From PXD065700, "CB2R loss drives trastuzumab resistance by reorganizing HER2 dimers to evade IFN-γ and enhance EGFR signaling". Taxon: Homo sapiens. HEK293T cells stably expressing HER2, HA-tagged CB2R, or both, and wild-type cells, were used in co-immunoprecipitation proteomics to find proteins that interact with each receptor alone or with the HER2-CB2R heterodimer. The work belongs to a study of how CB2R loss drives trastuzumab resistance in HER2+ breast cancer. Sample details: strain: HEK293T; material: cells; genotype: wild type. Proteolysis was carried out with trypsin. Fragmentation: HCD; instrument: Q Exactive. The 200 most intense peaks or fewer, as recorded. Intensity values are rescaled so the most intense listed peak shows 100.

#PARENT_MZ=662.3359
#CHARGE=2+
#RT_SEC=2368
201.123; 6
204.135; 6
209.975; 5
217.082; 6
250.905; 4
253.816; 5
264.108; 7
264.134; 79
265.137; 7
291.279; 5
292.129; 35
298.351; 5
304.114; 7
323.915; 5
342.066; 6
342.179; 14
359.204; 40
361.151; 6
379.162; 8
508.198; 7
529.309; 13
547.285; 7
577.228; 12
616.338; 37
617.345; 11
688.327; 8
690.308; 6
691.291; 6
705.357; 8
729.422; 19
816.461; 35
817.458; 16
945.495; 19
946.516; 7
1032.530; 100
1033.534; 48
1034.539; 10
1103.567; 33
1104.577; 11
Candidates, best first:
  (cam)-YASESISGIPSR - 0.80
Matched peaks:
1032.530 y10
264.134 a2
1033.534 y10 iso1
359.204 y3
616.338 y6
816.461 y8
292.129 b2
1103.567 y11
729.422 y7
945.495 y9
817.458 y8 iso1
342.179 y3-NH3
529.309 y5
577.228 b5-H2O
1104.577 y11 iso1
617.345 y6 iso1
1034.539 y10 iso2
379.162 b3
508.198 b4
265.137 a2 iso1
304.114 internal SES
201.123 internal SI
690.308 b6-H2O
361.151 b3-H2O
217.082 internal SE